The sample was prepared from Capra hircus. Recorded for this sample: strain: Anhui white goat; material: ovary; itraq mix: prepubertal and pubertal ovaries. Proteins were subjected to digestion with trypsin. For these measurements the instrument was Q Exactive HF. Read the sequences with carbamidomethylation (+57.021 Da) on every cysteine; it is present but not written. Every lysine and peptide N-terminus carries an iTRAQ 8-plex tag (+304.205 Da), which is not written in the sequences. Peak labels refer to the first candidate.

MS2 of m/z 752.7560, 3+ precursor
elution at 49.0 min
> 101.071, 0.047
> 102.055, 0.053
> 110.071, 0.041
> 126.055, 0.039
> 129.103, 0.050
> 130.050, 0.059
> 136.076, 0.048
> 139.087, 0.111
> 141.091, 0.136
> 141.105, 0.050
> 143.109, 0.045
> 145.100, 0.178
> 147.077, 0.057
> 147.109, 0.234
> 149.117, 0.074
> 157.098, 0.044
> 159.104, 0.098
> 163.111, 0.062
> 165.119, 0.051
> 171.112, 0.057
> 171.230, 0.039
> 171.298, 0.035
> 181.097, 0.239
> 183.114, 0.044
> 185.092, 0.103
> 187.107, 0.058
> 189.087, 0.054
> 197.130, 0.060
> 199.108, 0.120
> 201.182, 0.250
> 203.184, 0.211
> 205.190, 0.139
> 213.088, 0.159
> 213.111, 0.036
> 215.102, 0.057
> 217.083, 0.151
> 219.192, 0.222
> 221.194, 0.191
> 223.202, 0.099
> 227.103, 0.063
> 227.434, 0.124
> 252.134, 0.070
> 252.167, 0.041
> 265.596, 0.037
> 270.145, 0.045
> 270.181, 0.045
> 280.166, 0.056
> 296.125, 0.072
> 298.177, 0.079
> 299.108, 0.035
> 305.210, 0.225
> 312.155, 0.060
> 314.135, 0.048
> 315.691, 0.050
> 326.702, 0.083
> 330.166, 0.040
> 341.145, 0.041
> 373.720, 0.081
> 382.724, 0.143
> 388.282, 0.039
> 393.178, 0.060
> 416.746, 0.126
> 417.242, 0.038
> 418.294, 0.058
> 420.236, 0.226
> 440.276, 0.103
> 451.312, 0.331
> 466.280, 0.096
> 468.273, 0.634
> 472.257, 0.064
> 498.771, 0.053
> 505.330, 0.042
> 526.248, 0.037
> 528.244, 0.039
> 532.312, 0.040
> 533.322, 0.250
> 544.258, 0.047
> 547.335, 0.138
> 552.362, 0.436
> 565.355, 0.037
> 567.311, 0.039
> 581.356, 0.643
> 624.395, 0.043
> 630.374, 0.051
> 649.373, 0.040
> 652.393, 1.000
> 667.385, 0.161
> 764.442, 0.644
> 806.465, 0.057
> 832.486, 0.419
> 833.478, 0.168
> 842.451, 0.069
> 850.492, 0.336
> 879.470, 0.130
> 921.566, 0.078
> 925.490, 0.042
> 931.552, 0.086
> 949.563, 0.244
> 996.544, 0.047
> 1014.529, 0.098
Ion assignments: 652.39 b3, 764.44 y4, 581.36 b2, 468.27 b1, 552.36 y2, 832.49 b5-H2O, 850.49 b5, 451.31 y1, 949.56 b6, 181.10 internal-PT-H2O, 305.21 intact tag, 667.39 y3, 213.09 internal-DP, 217.08 internal-TD, 382.72 y4++, 879.47 y5, 199.11 internal-PT, 185.09 internal-DP-CO, 440.28 a1, 931.55 b6-H2O, 373.72 y4-H2O++, 921.57 a6, 252.13 internal-APT-H2O, 312.16 internal-VDP, 187.11 internal-DV-CO, 171.11 internal-PT-CO, 215.10 internal-DV, 189.09 internal-TD-CO, 314.14 internal-PDT, 136.08 imm(Y), 270.15 internal-APT, 624.40 a3, 330.17 internal-LTD, 649.37 y3-H2O
Assignment: YIAPTVLTDVDPDTK, high, 99%
Theoretical neutral mass: 2255.2510 Da; Intensity explained: 57%; Stretches of unproven order: P4-T5, L7-V10